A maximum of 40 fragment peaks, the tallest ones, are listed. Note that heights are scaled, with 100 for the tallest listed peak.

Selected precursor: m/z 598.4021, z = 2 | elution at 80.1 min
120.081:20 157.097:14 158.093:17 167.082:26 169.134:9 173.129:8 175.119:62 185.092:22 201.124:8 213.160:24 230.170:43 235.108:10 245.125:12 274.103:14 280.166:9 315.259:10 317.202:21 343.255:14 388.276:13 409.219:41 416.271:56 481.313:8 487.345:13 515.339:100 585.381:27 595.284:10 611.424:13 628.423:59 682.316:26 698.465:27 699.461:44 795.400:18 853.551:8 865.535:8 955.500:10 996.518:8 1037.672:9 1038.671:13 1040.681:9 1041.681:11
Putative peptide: [+229.1629]-LLELPIIR [almost certain]
Formula: C54[13C]4H103N12[15N]O13
Monoisotopic mass: 1194.7903 Da
Source protein: EcsC family protein (Synpcc7942_1117, Q31P72)
Location: 17-24
Order not fixed by the main ion series: L2-E3, P5-I7
Fragment assignments: {"175.119": "y1", "611.424": "y5", "853.551": "y7", "343.255": "b1", "585.381": "b3", "698.465": "b4", "158.093": "y1-NH3", "481.313": "y4-NH3", "315.259": "a1", "230.170": "whole tag"}
Likely interfering peptide: [+229.1629]-SVVIAPSILSADFSR [z=3] - y3 409.219, b2 416.271, b3 515.339, y5 595.284, b4 628.423, y6 682.316, b5 699.461, y7 795.400

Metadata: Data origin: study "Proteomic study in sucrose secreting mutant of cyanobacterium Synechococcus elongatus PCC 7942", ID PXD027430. Sample origin: Synechococcus elongatus PCC 7942 = FACHB-805. The sample: strain: PCC 7942. Protein digestion was performed with trypsin. Measured on Q Exactive HF.